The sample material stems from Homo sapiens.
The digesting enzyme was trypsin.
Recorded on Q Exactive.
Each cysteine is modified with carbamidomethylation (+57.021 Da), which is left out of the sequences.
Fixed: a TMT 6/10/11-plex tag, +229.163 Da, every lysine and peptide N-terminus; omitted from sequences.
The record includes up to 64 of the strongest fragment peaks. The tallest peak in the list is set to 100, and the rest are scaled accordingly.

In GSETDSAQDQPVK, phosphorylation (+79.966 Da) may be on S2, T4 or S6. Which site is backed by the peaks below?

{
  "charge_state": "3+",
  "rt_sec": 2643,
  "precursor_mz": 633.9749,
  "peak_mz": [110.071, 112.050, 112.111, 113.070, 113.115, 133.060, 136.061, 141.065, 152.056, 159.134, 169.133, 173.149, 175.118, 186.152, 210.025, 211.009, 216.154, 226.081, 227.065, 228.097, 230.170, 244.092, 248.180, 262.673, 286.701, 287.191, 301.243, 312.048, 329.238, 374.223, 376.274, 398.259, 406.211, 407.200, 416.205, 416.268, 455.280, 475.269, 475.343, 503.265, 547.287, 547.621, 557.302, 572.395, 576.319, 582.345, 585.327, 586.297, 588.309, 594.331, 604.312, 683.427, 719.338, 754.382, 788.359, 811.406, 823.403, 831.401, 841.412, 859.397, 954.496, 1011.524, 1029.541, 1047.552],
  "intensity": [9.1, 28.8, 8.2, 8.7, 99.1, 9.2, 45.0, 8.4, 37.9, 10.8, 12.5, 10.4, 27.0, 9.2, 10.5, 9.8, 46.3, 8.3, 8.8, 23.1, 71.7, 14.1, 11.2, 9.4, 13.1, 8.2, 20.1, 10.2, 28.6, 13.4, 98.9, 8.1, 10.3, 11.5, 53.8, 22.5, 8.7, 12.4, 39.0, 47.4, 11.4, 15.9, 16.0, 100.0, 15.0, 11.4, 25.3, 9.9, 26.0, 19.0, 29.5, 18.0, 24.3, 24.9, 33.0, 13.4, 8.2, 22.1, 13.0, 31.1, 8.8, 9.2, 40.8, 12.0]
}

A modification at S6 accounts for b4 at 604.312 and b5 at 719.338, whereas one at T4 does not. There is a fit between b3 at 503.265, b4 at 604.312 and b5 at 719.338 and S6, and none between b3 at 503.265, b4 at 604.312 and b5 at 719.338 and S2. S6 bears the modification, and the peptide is GSETDS[+79.9663]AQDQPVK.

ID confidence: secure, 99%
Peak identities: 376.274 is y1; 475.343 is y2; 572.395 is y3; 286.701 is y3++; 287.191 is b1; 374.223 is b2; 503.265 is b3; 604.312 is b4; 719.338 is b5; 683.427 is y4-NH3; 586.297 is b4-H2O; 788.359 is b6-H3PO4; 859.397 is b7-H3PO4; 475.269 is a3; 576.319 is a4; 230.170 is cleaved tag